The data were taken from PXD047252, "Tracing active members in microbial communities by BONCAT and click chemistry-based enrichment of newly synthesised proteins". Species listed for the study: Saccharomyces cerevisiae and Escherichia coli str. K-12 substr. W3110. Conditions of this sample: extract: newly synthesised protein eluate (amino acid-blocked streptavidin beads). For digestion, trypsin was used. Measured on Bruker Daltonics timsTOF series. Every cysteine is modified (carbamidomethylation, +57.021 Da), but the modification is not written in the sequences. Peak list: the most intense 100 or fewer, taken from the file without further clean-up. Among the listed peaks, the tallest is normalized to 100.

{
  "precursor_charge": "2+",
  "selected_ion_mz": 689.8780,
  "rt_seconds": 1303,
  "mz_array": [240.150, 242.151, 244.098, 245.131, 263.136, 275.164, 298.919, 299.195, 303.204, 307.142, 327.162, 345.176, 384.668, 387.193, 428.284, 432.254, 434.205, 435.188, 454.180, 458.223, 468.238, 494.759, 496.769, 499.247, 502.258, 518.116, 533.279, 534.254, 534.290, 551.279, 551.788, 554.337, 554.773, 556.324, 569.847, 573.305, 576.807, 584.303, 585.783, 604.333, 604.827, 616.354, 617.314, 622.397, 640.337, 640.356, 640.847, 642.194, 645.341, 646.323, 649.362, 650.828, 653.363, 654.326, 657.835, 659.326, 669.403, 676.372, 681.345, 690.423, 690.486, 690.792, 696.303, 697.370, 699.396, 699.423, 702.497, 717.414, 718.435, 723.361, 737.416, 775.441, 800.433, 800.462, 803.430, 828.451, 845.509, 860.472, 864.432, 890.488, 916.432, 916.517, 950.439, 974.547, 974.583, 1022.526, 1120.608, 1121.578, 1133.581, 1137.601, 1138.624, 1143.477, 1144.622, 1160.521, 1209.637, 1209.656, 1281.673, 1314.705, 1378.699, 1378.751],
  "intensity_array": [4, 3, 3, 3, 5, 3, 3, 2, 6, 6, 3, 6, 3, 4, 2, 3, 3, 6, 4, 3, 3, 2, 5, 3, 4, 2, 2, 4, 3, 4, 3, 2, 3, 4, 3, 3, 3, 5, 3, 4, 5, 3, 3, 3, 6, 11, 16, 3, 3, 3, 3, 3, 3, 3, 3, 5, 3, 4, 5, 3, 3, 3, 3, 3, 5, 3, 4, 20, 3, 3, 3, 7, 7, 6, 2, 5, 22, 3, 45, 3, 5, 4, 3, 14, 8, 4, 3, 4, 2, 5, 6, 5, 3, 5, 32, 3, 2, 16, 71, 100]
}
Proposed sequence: VAAYEKLTAEGVK 99%
PTMs: none | Molecular formula: C62H103N15O20 | Calculated monoisotopic mass: 1377.7504 Da | Bond coverage: 10 of 12 | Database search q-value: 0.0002 | Protein: Transketolase 1 (tktA, P27302) | Protein positions: 565-577 | Protein's organism: Escherichia coli | Specificity: one end was not made by the enzyme | Order not fixed by the main ion series: T8-A9, V12-K13
Assignments: y3 at 303.20, y4 at 432.25, y6 at 604.33, y7 at 717.41, y8 at 845.51, y9 at 974.55, y10 at 1137.60, y11²⁺ at 604.83, y12²⁺ at 640.36, b3 at 242.15, b5 at 534.25, b7 at 775.44, b11 at 1133.58, y7-H2O at 699.40, y10-NH3 at 1120.61, parent at 1378.75